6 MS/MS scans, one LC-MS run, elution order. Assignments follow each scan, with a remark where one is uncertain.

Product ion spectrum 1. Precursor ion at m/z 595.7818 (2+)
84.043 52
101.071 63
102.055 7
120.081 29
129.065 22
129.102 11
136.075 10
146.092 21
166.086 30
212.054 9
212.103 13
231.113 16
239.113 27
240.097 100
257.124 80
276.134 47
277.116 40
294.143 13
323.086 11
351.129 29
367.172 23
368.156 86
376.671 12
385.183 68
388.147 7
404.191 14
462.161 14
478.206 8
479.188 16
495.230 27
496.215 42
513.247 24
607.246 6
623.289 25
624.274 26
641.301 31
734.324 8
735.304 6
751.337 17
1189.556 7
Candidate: QQQQQQQQF
Estimated confidence: 98%
Chemical formula: C49H75N17O18
Calculated mass: 1189.5476 Da
Order not fixed by the main ion series: none
What each peak is:
84.043 52 immonium Q-17
101.071 63 a1
102.055 7 unknown
120.081 29 immonium F
129.065 22 unknown
129.102 11 unknown
136.075 10 unknown
146.092 21 unknown
166.086 30 y1
212.054 9 unknown
212.103 13 unknown
231.113 16 unknown
239.113 27 b2-18
240.097 100 b2-17
257.124 80 b2
276.134 47 y2-18
277.116 40 y2-17
294.143 13 y2
323.086 11 unknown
351.129 29 unknown
367.172 23 b3-18
368.156 86 b3-17
376.671 12 unknown
385.183 68 b3
388.147 7 unknown
404.191 14 y3-18
462.161 14 unknown
478.206 8 unknown
479.188 16 unknown
495.230 27 b4-18
496.215 42 b4-17
513.247 24 b4
607.246 6 unknown
623.289 25 b5-18
624.274 26 b5-17
641.301 31 b5
734.324 8 unknown
735.304 6 unknown
751.337 17 unknown
1189.556 7 unknown

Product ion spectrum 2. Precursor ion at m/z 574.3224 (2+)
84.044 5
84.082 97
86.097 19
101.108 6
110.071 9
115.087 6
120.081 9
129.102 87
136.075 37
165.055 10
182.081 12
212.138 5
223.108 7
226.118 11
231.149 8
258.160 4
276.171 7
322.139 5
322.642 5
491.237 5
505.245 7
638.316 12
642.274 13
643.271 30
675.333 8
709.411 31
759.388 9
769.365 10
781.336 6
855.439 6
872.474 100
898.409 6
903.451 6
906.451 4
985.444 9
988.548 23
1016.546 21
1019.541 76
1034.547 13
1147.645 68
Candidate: KFYGNRHLI
Estimated confidence: 99%
Chemical formula: C54H82N16O12
Calculated mass: 1146.6298 Da
Order not fixed by the main ion series: G4-H7
What each peak is:
84.044 5 unknown
84.082 97 immonium K-17
86.097 19 immonium L/I
101.108 6 a1
110.071 9 immonium H
115.087 6 unknown
120.081 9 immonium F
129.102 87 unknown
136.075 37 immonium Y
165.055 10 unknown
182.081 12 unknown
212.138 5 unknown
223.108 7 unknown
226.118 11 unknown
231.149 8 unknown
258.160 4 b2-18
276.171 7 b2
322.139 5 unknown
322.642 5 unknown
491.237 5 YGNR internal
505.245 7 unknown
638.316 12 unknown
642.274 13 unknown
643.271 30 unknown
675.333 8 unknown
709.411 31 y6
759.388 9 unknown
769.365 10 unknown
781.336 6 unknown
855.439 6 unknown
872.474 100 y7
898.409 6 unknown
903.451 6 b7
906.451 4 unknown
985.444 9 unknown
988.548 23 a8
1016.546 21 b8
1019.541 76 y8
1034.547 13 unknown
1147.645 68 p

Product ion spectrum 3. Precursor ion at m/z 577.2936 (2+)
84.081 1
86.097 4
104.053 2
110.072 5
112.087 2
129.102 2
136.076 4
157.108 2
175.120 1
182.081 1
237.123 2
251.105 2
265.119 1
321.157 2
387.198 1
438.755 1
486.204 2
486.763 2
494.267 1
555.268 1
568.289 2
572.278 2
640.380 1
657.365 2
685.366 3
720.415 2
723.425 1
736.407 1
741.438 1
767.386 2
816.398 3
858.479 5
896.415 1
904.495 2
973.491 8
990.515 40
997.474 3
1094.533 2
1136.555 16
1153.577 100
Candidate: RTEGQLMRY
Estimated confidence: 90%
Chemical formula: C48H80N16O15S
Calculated mass: 1152.5710 Da
Order not fixed by the main ion series: T2-E3, G4-Q5
What each peak is:
84.081 1 unknown
86.097 4 immonium L/I
104.053 2 immonium M
110.072 5 unknown
112.087 2 immonium R-17
129.102 2 unknown
136.076 4 immonium Y
157.108 2 unknown
175.120 1 unknown
182.081 1 y1
237.123 2 unknown
251.105 2 unknown
265.119 1 unknown
321.157 2 y2-17
387.198 1 b3
438.755 1 unknown
486.204 2 unknown
486.763 2 b8^2
494.267 1 unknown
555.268 1 unknown
568.289 2 p-18^2
572.278 2 b5
640.380 1 unknown
657.365 2 a6
685.366 3 b6
720.415 2 unknown
723.425 1 unknown
736.407 1 unknown
741.438 1 unknown
767.386 2 y6
816.398 3 b7
858.479 5 unknown
896.415 1 unknown
904.495 2 unknown
973.491 8 unknown
990.515 40 unknown
997.474 3 y8
1094.533 2 unknown
1136.555 16 unknown
1153.577 100 p

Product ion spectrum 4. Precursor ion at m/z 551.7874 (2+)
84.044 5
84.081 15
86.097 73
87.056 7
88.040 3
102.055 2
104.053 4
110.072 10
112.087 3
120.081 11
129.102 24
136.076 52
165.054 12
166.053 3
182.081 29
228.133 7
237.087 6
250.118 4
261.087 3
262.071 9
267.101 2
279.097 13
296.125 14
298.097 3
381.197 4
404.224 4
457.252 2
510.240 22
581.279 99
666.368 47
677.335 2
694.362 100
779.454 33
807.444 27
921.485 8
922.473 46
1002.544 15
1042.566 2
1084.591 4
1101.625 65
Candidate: RSHEAIINY
Estimated confidence: 99%
Chemical formula: C48H75N15O15
Calculated mass: 1101.5567 Da
Order not fixed by the main ion series: R1-H3
What each peak is:
84.044 5 immonium E-18
84.081 15 unknown
86.097 73 immonium L/I
87.056 7 immonium N
88.040 3 unknown
102.055 2 immonium E
104.053 4 unknown
110.072 10 immonium H
112.087 3 immonium R-17
120.081 11 unknown
129.102 24 unknown
136.076 52 immonium Y
165.054 12 unknown
166.053 3 unknown
182.081 29 y1
228.133 7 IN internal
237.087 6 unknown
250.118 4 unknown
261.087 3 unknown
262.071 9 unknown
267.101 2 unknown
279.097 13 y2-17
296.125 14 y2
298.097 3 unknown
381.197 4 b3
404.224 4 b7^2
457.252 2 unknown
510.240 22 b4
581.279 99 b5
666.368 47 a6
677.335 2 b6-17
694.362 100 b6
779.454 33 a7
807.444 27 b7
921.485 8 b8
922.473 46 unknown
1002.544 15 unknown
1042.566 2 unknown
1084.591 4 unknown
1101.625 65 unknown

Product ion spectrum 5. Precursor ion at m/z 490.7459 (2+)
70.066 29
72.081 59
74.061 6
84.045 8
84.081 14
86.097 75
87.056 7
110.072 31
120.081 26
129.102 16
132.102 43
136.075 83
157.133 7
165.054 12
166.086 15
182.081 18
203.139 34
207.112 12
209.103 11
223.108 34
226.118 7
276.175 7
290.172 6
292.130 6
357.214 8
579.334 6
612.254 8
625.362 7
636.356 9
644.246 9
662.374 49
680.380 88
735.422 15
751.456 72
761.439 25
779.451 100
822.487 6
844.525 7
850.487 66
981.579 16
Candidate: SYYAVAHAV
Estimated confidence: 60%
Lower-ranked matches: other (prob. 40%)
What each peak is:
70.066 29 unknown
72.081 59 immonium V
74.061 6 unknown
84.045 8 unknown
84.081 14 unknown
86.097 75 unknown
87.056 7 unknown
110.072 31 immonium H
120.081 26 unknown
129.102 16 unknown
132.102 43 unknown
136.075 83 immonium Y
157.133 7 unknown
165.054 12 unknown
166.086 15 unknown
182.081 18 unknown
203.139 34 unknown
207.112 12 unknown
209.103 11 unknown
223.108 34 a2
226.118 7 unknown
276.175 7 unknown
290.172 6 unknown
292.130 6 unknown
357.214 8 unknown
579.334 6 unknown
612.254 8 unknown
625.362 7 unknown
636.356 9 unknown
644.246 9 unknown
662.374 49 unknown
680.380 88 unknown
735.422 15 unknown
751.456 72 unknown
761.439 25 unknown
779.451 100 unknown
822.487 6 unknown
844.525 7 unknown
850.487 66 unknown
981.579 16 unknown

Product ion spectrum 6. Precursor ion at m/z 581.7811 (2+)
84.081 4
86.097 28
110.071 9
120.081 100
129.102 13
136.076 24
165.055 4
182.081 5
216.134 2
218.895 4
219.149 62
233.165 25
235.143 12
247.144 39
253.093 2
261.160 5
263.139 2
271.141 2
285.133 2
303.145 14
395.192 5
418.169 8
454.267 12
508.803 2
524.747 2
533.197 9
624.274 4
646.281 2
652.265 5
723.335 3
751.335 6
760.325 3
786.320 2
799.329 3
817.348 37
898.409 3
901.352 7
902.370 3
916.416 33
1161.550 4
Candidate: VFVGNIDDHF
Estimated confidence: 99%
Chemical formula: C54H75N13O16
Calculated mass: 1161.5455 Da
Order not fixed by the main ion series: V1-F2, H9-F10
What each peak is:
84.081 4 unknown
86.097 28 immonium L/I
110.071 9 immonium H
120.081 100 immonium F
129.102 13 unknown
136.076 24 unknown
165.055 4 unknown
182.081 5 unknown
216.134 2 unknown
218.895 4 unknown
219.149 62 a2
233.165 25 unknown
235.143 12 unknown
247.144 39 b2
253.093 2 DH internal
261.160 5 unknown
263.139 2 unknown
271.141 2 VGN internal
285.133 2 y2-18
303.145 14 y2
395.192 5 unknown
418.169 8 y3
454.267 12 unknown
508.803 2 unknown
524.747 2 unknown
533.197 9 y4
624.274 4 unknown
646.281 2 y5
652.265 5 unknown
723.335 3 unknown
751.335 6 unknown
760.325 3 y6
786.320 2 unknown
799.329 3 y7-18
817.348 37 y7
898.409 3 y8-18
901.352 7 unknown
902.370 3 unknown
916.416 33 y8
1161.550 4 unknown

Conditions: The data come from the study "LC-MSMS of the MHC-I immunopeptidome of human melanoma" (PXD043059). The sample was obtained from Homo sapiens. The sample: extract: MHC class I immunoprecipitated peptides. No protease step here; the peptides were measured undigested. Measured on orbitrap.